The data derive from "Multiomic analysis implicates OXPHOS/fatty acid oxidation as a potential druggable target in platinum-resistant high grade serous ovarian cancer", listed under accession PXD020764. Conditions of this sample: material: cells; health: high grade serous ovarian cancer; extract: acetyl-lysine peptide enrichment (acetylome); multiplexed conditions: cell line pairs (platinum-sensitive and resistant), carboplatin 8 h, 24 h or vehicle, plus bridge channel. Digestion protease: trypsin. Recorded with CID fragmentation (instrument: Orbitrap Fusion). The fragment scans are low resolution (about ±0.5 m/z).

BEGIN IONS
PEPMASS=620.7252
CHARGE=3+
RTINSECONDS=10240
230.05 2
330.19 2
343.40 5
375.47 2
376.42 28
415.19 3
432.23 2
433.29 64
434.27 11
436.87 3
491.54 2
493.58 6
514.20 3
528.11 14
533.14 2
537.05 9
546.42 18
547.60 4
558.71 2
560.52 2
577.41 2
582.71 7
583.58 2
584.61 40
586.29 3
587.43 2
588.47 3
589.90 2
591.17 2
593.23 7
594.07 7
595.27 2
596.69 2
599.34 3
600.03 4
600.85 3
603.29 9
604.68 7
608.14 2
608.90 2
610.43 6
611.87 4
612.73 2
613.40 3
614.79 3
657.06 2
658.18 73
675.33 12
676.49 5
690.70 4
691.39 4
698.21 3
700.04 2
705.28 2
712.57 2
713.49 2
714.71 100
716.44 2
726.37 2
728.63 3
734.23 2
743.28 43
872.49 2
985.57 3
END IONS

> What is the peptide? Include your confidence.
#1 (+229.16)-IPGIYVLSLEIGK(+229.16) [almost certain]

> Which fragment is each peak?
343.40 is b1; 376.42 is y1; 433.29 is y2; 434.27 is y2 13C; 436.87 is b6 2+; 493.58 is b7 2+; 528.11 is b8-H2O 2+; 537.05 is b8 2+; 546.42 is y3; 547.60 is y3 13C; 584.61 is b9-H2O 2+; 610.43 is b4; 658.18 is b10 2+; 675.33 is y4; 676.49 is y4 13C; 714.71 is b11 2+; 743.28 is b12 2+; 872.49 is b6; 985.57 is b7

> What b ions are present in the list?
b1, b4, b6, b7, b8, b10, b11 and b12.

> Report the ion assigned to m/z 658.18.
That's b10 2+ at m/z 658.18, in other words the first 10 residues (IPGIYVLSLE), charge 2+.

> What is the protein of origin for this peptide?
Palmitoyl-protein thioesterase 1 (PPT1, P50897), residues 62 to 74.

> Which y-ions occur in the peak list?
y1, y2, y3 and y4.